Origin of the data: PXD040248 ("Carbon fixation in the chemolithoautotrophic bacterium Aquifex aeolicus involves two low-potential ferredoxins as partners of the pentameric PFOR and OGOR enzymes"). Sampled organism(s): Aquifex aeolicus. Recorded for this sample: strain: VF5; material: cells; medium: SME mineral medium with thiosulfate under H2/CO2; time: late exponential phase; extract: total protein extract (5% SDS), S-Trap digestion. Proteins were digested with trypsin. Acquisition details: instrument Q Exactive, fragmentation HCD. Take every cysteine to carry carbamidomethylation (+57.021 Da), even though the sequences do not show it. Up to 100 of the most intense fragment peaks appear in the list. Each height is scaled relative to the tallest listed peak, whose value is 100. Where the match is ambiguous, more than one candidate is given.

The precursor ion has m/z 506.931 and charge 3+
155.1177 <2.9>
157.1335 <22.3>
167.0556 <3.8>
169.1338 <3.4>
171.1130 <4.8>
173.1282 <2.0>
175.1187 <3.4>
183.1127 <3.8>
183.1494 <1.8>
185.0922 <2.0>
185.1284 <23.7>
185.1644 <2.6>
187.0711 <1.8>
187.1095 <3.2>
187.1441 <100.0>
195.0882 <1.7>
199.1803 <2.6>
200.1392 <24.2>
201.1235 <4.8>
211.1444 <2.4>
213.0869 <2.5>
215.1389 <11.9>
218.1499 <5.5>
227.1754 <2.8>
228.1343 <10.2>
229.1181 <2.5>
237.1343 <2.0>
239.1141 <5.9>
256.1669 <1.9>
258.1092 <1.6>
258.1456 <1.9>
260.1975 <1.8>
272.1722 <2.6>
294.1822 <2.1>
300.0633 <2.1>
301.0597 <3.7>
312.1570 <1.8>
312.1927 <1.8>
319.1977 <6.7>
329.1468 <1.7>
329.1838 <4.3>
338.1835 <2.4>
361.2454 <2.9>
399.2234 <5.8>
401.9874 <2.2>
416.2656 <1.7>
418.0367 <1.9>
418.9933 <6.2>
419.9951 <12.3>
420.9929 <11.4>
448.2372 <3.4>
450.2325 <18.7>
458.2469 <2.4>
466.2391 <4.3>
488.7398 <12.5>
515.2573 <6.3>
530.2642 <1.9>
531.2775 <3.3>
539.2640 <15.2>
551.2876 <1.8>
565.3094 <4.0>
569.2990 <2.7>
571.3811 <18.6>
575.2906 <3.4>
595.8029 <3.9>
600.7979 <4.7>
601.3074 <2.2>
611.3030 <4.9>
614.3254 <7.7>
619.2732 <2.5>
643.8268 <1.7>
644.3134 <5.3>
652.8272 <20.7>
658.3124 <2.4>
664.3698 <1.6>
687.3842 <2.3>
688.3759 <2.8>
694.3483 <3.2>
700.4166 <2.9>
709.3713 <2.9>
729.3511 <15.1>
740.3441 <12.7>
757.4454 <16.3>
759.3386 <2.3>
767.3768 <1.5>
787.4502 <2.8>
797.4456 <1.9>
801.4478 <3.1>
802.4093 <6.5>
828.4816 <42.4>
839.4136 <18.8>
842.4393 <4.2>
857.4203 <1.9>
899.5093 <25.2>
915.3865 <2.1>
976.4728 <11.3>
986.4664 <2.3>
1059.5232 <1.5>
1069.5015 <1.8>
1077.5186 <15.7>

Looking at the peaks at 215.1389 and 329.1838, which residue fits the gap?
The match is asparagine (N): gap 114.0449, residue mass 114.0429.

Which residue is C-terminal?
It is lysine (K).

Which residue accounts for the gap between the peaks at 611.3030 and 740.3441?
Gap: 129.0411 | Match: glutamate (E) | Residue mass: 129.0426

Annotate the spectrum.
218.1499	y2 +AK
319.1977	y3 +T
448.2372	y4 +E
611.3030	y5 +Y
740.3441	y6 +E
839.4136	y7 +V
976.4728	y8 +H
488.7398	y8^2
1077.5186	y9 +T
539.2640	y9^2
595.8029	y10^2 +I
652.8272	y11^2 +N
709.3713	y12^2 +I
215.1389	b2 +TI
329.1838	b3 +N
600.7979	b10^2
200.1392	y2-18
201.1235	y2-17
530.2642	y9-18^2
643.8268	y11-18^2
644.3134	y11-17^2
312.1570	b3-17
187.1441	a2
338.1835	int(THV)
466.2391	int(NITH)

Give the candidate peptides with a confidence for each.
{"TINITHVEYETAK": "99%"}

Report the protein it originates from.
Elongation factor Tu (tufA, O66429), residues 66 to 78.

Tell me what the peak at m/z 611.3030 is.
m/z 611.3030 corresponds to y5, i.e. the last 5 residues (YETAK), charge 1+.

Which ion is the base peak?
Peak m/z 187.1441 -> a2: the first 2 residues (TI), charge 1+, minus CO.